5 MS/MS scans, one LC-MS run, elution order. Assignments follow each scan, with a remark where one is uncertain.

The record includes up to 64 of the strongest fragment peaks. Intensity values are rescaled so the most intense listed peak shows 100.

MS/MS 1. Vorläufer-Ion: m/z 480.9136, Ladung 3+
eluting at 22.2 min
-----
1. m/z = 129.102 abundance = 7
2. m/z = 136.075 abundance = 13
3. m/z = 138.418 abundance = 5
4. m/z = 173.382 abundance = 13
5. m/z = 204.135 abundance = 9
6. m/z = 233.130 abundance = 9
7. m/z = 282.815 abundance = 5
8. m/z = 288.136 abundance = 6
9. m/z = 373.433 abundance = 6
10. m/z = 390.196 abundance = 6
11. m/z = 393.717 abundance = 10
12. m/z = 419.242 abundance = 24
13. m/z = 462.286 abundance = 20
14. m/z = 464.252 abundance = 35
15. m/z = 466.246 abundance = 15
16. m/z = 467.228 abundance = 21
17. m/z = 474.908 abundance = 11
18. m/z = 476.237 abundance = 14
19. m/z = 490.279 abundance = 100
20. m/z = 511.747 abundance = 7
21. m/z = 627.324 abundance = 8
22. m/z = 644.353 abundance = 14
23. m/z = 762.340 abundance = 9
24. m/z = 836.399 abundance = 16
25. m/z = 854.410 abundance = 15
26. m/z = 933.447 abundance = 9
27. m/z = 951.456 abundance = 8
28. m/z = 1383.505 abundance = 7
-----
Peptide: RVYAPGS[-18.0106]TYPYGK 55%; or RVYAPGST[-18.0106]YPYGK 35%
The fragments leave the site open.
Source protein: Heme-binding protein A (hbpA, A0A0D8FTQ9)
Taxon: Ferrimicrobium acidiphilum
Observed mass: 1439.719 Da
Peak labels for the leading candidate:
-----
1. m/z = 129.102 abundance = 7 label = y1-H2O
2. m/z = 136.075 abundance = 13 label = immonium Y
3. m/z = 138.418 abundance = 5 label = ?
4. m/z = 173.382 abundance = 13 label = ?
5. m/z = 204.135 abundance = 9 label = y2
6. m/z = 233.130 abundance = 9 label = ?
7. m/z = 282.815 abundance = 5 label = ?
8. m/z = 288.136 abundance = 6 label = ?
9. m/z = 373.433 abundance = 6 label = ?
10. m/z = 390.196 abundance = 6 label = y7-H2O^2
11. m/z = 393.717 abundance = 10 label = ?
12. m/z = 419.242 abundance = 24 label = b3
13. m/z = 462.286 abundance = 20 label = a4
14. m/z = 464.252 abundance = 35 label = y4
15. m/z = 466.246 abundance = 15 label = ?
16. m/z = 467.228 abundance = 21 label = y9-H2O^2
17. m/z = 474.908 abundance = 11 label = p-H2O^3
18. m/z = 476.237 abundance = 14 label = y9^2
19. m/z = 490.279 abundance = 100 label = b4
20. m/z = 511.747 abundance = 7 label = y10^2
21. m/z = 627.324 abundance = 8 label = y5
22. m/z = 644.353 abundance = 14 label = b6
23. m/z = 762.340 abundance = 9 label = ?
24. m/z = 836.399 abundance = 16 label = y8-H2O
25. m/z = 854.410 abundance = 15 label = y8
26. m/z = 933.447 abundance = 9 label = y9-H2O
27. m/z = 951.456 abundance = 8 label = y9
28. m/z = 1383.505 abundance = 7 label = ?
-----

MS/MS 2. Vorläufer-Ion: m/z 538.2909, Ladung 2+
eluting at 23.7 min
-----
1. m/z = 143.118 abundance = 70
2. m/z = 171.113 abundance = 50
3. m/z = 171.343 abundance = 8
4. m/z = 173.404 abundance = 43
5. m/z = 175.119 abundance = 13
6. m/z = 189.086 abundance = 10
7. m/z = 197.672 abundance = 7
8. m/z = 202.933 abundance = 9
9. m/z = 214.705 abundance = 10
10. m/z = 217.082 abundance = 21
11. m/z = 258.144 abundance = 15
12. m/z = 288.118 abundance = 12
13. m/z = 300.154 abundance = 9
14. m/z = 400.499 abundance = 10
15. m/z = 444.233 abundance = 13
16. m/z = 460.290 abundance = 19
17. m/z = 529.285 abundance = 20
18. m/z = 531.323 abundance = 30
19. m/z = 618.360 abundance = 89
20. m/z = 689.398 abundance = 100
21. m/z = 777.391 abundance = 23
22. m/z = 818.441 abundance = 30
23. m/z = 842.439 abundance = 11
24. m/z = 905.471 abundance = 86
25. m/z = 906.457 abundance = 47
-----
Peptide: GLSEASAATIR 99%
Precursor error: +0.3 ppm
Source protein: General stress protein 69 (yhdN3, A0A0D8FR33)
Taxon: Ferrimicrobium acidiphilum
Observed mass: 1074.567 Da
Specificity: one end was not made by the enzyme
Peak labels:
-----
1. m/z = 143.118 abundance = 70 label = a2
2. m/z = 171.113 abundance = 50 label = b2
3. m/z = 171.343 abundance = 8 label = ?
4. m/z = 173.404 abundance = 43 label = ?
5. m/z = 175.119 abundance = 13 label = y1
6. m/z = 189.086 abundance = 10 label = SE-CO internal
7. m/z = 197.672 abundance = 7 label = ?
8. m/z = 202.933 abundance = 9 label = ?
9. m/z = 214.705 abundance = 10 label = ?
10. m/z = 217.082 abundance = 21 label = SE internal
11. m/z = 258.144 abundance = 15 label = b3
12. m/z = 288.118 abundance = 12 label = SEA internal
13. m/z = 300.154 abundance = 9 label = ?
14. m/z = 400.499 abundance = 10 label = ?
15. m/z = 444.233 abundance = 13 label = y9-H2O^2
16. m/z = 460.290 abundance = 19 label = y4
17. m/z = 529.285 abundance = 20 label = p-H2O^2
18. m/z = 531.323 abundance = 30 label = y5
19. m/z = 618.360 abundance = 89 label = y6
20. m/z = 689.398 abundance = 100 label = y7
21. m/z = 777.391 abundance = 23 label = ?
22. m/z = 818.441 abundance = 30 label = y8
23. m/z = 842.439 abundance = 11 label = ?
24. m/z = 905.471 abundance = 86 label = y9
25. m/z = 906.457 abundance = 47 label = ?
-----

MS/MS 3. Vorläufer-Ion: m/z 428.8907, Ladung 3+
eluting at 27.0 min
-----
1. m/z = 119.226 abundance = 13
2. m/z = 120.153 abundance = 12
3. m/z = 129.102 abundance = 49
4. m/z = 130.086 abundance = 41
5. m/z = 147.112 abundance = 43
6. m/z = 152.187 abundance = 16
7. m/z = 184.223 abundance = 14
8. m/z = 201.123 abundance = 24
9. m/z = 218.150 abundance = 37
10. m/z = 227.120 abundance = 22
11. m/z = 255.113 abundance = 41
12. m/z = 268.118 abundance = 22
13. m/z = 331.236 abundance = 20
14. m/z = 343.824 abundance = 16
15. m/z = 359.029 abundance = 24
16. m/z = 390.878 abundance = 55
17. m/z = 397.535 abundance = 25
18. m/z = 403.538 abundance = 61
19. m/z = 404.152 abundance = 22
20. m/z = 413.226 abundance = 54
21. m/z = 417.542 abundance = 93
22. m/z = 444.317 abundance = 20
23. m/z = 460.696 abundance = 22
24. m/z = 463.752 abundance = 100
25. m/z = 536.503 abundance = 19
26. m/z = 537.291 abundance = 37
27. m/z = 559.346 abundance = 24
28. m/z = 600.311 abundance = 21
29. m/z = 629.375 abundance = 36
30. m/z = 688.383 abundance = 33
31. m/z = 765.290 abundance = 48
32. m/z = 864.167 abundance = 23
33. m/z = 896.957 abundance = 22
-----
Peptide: NPFTHQ[+0.9840]DLLAK 99%
Precursor error: -0.6 ppm
Source protein: Mycothiol S-conjugate amidase (mca4, A0A0D8FSH4)
Taxon: Ferrimicrobium acidiphilum
Observed mass: 1283.650 Da
Peak labels:
-----
1. m/z = 119.226 abundance = 13 label = ?
2. m/z = 120.153 abundance = 12 label = ?
3. m/z = 129.102 abundance = 49 label = y1-H2O
4. m/z = 130.086 abundance = 41 label = y1-NH3
5. m/z = 147.112 abundance = 43 label = y1
6. m/z = 152.187 abundance = 16 label = ?
7. m/z = 184.223 abundance = 14 label = ?
8. m/z = 201.123 abundance = 24 label = y2-NH3
9. m/z = 218.150 abundance = 37 label = y2
10. m/z = 227.120 abundance = 22 label = ?
11. m/z = 255.113 abundance = 41 label = ?
12. m/z = 268.118 abundance = 22 label = ?
13. m/z = 331.236 abundance = 20 label = y3
14. m/z = 343.824 abundance = 16 label = ?
15. m/z = 359.029 abundance = 24 label = ?
16. m/z = 390.878 abundance = 55 label = y10^3
17. m/z = 397.535 abundance = 25 label = ?
18. m/z = 403.538 abundance = 61 label = ?
19. m/z = 404.152 abundance = 22 label = ?
20. m/z = 413.226 abundance = 54 label = y7^2
21. m/z = 417.542 abundance = 93 label = ?
22. m/z = 444.317 abundance = 20 label = y4
23. m/z = 460.696 abundance = 22 label = ?
24. m/z = 463.752 abundance = 100 label = y8^2
25. m/z = 536.503 abundance = 19 label = ?
26. m/z = 537.291 abundance = 37 label = y9^2
27. m/z = 559.346 abundance = 24 label = y5
28. m/z = 600.311 abundance = 21 label = ?
29. m/z = 629.375 abundance = 36 label = ?
30. m/z = 688.383 abundance = 33 label = y6
31. m/z = 765.290 abundance = 48 label = ?
32. m/z = 864.167 abundance = 23 label = ?
33. m/z = 896.957 abundance = 22 label = ?
-----

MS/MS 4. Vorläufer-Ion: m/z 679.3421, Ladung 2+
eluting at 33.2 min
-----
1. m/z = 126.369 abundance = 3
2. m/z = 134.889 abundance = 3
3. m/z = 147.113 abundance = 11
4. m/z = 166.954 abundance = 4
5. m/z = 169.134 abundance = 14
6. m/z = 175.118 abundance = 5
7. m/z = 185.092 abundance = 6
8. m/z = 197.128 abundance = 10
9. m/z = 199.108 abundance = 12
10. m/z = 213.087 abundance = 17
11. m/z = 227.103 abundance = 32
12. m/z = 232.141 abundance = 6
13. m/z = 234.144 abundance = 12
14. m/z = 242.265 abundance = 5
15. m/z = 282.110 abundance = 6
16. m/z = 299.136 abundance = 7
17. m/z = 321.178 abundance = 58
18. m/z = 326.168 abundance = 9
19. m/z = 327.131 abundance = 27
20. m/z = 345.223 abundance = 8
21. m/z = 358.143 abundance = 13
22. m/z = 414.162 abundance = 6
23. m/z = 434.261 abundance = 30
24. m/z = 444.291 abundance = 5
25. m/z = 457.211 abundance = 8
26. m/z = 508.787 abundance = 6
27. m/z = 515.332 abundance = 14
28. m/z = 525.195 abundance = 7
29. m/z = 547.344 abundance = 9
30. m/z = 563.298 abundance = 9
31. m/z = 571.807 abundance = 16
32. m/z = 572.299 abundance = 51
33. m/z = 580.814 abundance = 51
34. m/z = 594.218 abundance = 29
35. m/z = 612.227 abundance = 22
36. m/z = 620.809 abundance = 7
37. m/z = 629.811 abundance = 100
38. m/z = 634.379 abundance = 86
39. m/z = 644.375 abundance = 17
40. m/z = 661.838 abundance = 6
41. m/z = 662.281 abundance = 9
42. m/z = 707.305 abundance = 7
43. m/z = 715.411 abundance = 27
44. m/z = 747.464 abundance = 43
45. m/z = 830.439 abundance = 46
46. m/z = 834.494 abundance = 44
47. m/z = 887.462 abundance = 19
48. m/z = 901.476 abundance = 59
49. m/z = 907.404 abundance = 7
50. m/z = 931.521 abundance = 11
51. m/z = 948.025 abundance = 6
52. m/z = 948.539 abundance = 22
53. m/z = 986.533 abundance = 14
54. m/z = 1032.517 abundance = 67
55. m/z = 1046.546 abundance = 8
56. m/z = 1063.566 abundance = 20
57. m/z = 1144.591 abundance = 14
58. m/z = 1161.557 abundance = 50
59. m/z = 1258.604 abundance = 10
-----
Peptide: VPQ[+0.9840]MADAEAVLGR 99%
Precursor error: -0.8 ppm
Source protein: Hydroxymethylglutaryl-CoA lyase YngG (yngG2, A0A0D8FUS3)
Taxon: Ferrimicrobium acidiphilum
Observed mass: 1356.670 Da
Peak labels:
-----
1. m/z = 126.369 abundance = 3 label = ?
2. m/z = 134.889 abundance = 3 label = ?
3. m/z = 147.113 abundance = 11 label = ?
4. m/z = 166.954 abundance = 4 label = ?
5. m/z = 169.134 abundance = 14 label = a2
6. m/z = 175.118 abundance = 5 label = y1
7. m/z = 185.092 abundance = 6 label = ?
8. m/z = 197.128 abundance = 10 label = b2
9. m/z = 199.108 abundance = 12 label = ?
10. m/z = 213.087 abundance = 17 label = ?
11. m/z = 227.103 abundance = 32 label = ?
12. m/z = 232.141 abundance = 6 label = y2
13. m/z = 234.144 abundance = 12 label = ?
14. m/z = 242.265 abundance = 5 label = ?
15. m/z = 282.110 abundance = 6 label = ?
16. m/z = 299.136 abundance = 7 label = ?
17. m/z = 321.178 abundance = 58 label = ?
18. m/z = 326.168 abundance = 9 label = b3
19. m/z = 327.131 abundance = 27 label = ?
20. m/z = 345.223 abundance = 8 label = y3
21. m/z = 358.143 abundance = 13 label = PQ[+0.9840]M internal
22. m/z = 414.162 abundance = 6 label = ?
23. m/z = 434.261 abundance = 30 label = ?
24. m/z = 444.291 abundance = 5 label = y4
25. m/z = 457.211 abundance = 8 label = b4
26. m/z = 508.787 abundance = 6 label = ?
27. m/z = 515.332 abundance = 14 label = y5
28. m/z = 525.195 abundance = 7 label = ?
29. m/z = 547.344 abundance = 9 label = ?
30. m/z = 563.298 abundance = 9 label = ?
31. m/z = 571.807 abundance = 16 label = ?
32. m/z = 572.299 abundance = 51 label = ?
33. m/z = 580.814 abundance = 51 label = ?
34. m/z = 594.218 abundance = 29 label = ?
35. m/z = 612.227 abundance = 22 label = ?
36. m/z = 620.809 abundance = 7 label = y12-H2O^2
37. m/z = 629.811 abundance = 100 label = y12^2
38. m/z = 634.379 abundance = 86 label = ?
39. m/z = 644.375 abundance = 17 label = y6
40. m/z = 661.838 abundance = 6 label = ?
41. m/z = 662.281 abundance = 9 label = ?
42. m/z = 707.305 abundance = 7 label = ?
43. m/z = 715.411 abundance = 27 label = y7
44. m/z = 747.464 abundance = 43 label = ?
45. m/z = 830.439 abundance = 46 label = y8
46. m/z = 834.494 abundance = 44 label = ?
47. m/z = 887.462 abundance = 19 label = ?
48. m/z = 901.476 abundance = 59 label = y9
49. m/z = 907.404 abundance = 7 label = ?
50. m/z = 931.521 abundance = 11 label = ?
51. m/z = 948.025 abundance = 6 label = ?
52. m/z = 948.539 abundance = 22 label = ?
53. m/z = 986.533 abundance = 14 label = ?
54. m/z = 1032.517 abundance = 67 label = y10
55. m/z = 1046.546 abundance = 8 label = ?
56. m/z = 1063.566 abundance = 20 label = ?
57. m/z = 1144.591 abundance = 14 label = ?
58. m/z = 1161.557 abundance = 50 label = y11
59. m/z = 1258.604 abundance = 10 label = y12
-----

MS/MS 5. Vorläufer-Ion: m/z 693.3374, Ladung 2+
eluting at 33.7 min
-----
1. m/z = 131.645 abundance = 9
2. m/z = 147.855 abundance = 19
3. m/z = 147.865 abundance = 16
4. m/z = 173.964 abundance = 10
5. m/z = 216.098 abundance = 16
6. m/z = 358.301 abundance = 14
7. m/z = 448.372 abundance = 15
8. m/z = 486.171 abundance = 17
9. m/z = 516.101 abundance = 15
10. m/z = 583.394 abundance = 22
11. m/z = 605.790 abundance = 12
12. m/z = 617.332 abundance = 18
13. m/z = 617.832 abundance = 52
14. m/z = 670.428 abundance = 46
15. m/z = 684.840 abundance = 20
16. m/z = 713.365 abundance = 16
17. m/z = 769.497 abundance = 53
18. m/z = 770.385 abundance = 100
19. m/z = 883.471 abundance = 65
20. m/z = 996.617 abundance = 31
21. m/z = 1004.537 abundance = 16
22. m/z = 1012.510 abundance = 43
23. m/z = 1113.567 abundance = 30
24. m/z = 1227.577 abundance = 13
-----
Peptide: GTNTELGFDYLR 99%
Precursor error: -1.5 ppm
Source protein: Protein translocase subunit SecA (secA, A0A0D8FVV7)
Taxon: Ferrimicrobium acidiphilum
Observed mass: 1384.660 Da
Specificity: one end was not made by the enzyme
Peak labels:
-----
1. m/z = 131.645 abundance = 9 label = ?
2. m/z = 147.855 abundance = 19 label = ?
3. m/z = 147.865 abundance = 16 label = ?
4. m/z = 173.964 abundance = 10 label = ?
5. m/z = 216.098 abundance = 16 label = TN internal
6. m/z = 358.301 abundance = 14 label = ?
7. m/z = 448.372 abundance = 15 label = ?
8. m/z = 486.171 abundance = 17 label = ?
9. m/z = 516.101 abundance = 15 label = ?
10. m/z = 583.394 abundance = 22 label = ?
11. m/z = 605.790 abundance = 12 label = y10-NH3^2
12. m/z = 617.332 abundance = 18 label = ?
13. m/z = 617.832 abundance = 52 label = ?
14. m/z = 670.428 abundance = 46 label = ?
15. m/z = 684.840 abundance = 20 label = ?
16. m/z = 713.365 abundance = 16 label = y5
17. m/z = 769.497 abundance = 53 label = ?
18. m/z = 770.385 abundance = 100 label = y6
19. m/z = 883.471 abundance = 65 label = y7
20. m/z = 996.617 abundance = 31 label = ?
21. m/z = 1004.537 abundance = 16 label = ?
22. m/z = 1012.510 abundance = 43 label = y8
23. m/z = 1113.567 abundance = 30 label = y9
24. m/z = 1227.577 abundance = 13 label = ?
-----

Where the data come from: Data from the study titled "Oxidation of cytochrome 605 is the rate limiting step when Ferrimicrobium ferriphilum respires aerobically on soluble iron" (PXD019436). organism=Ferrimicrobium acidiphilum DSM 19497. Sample conditions: strain: DSM 19497; material: cells. Protein digestion was performed with trypsin. Which instrument and fragmentation? Orbitrap Fusion and HCD.